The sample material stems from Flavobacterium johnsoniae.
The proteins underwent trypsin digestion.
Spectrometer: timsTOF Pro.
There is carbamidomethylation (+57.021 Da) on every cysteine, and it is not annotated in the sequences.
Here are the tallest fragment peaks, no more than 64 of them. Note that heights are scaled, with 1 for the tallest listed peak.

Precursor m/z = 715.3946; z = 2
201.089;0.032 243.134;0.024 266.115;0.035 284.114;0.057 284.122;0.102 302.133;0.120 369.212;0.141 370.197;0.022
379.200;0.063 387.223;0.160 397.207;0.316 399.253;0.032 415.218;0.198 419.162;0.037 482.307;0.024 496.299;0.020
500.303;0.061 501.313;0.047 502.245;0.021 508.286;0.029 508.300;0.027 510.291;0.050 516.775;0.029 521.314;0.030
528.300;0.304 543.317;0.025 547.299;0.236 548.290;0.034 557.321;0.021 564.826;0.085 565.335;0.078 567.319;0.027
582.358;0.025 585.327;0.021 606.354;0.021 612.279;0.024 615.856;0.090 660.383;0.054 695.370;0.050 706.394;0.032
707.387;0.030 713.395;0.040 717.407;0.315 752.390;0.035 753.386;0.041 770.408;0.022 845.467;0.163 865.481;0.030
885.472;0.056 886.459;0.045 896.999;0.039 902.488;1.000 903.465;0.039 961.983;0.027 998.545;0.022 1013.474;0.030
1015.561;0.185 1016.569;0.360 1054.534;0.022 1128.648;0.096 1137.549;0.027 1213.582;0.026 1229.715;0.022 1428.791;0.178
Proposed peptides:
1. EATIIGQGIGMALR 99%
Formula: C61H108N18O19S; Calculated mass: 1428.7759 Da; Share of listed intensity explained: 70%; Neutral mass: 1428.775 Da
Labelled peaks: [(201.089, "b2"), (284.122, "b3-H2O"), (302.133, "b3"), (387.223, "a4"), (397.207, "b4-H2O"), (415.218, "b4"), (500.303, "a5"), (508.286, "y10++"), (510.291, "b5-H2O"), (528.300, "b5"), (547.299, "y5"), (564.826, "y11++"), (567.319, "b6-H2O"), (585.327, "b6"), (606.354, "y12-H2O++"), (660.383, "y6"), (695.370, "b7-H2O"), (706.394, "p-H2O++"), (713.395, "b7"), (717.407, "y7"), (752.390, "b8-H2O"), (753.386, "b8-NH3"), (770.408, "b8"), (845.467, "y8"), (865.481, "b9-H2O"), (885.472, "y9-NH3"), (902.488, "y9"), (998.545, "y10-NH3"), (1015.561, "y10"), (1054.534, "b11-NH3"), (1128.648, "y11"), (1229.715, "y12")]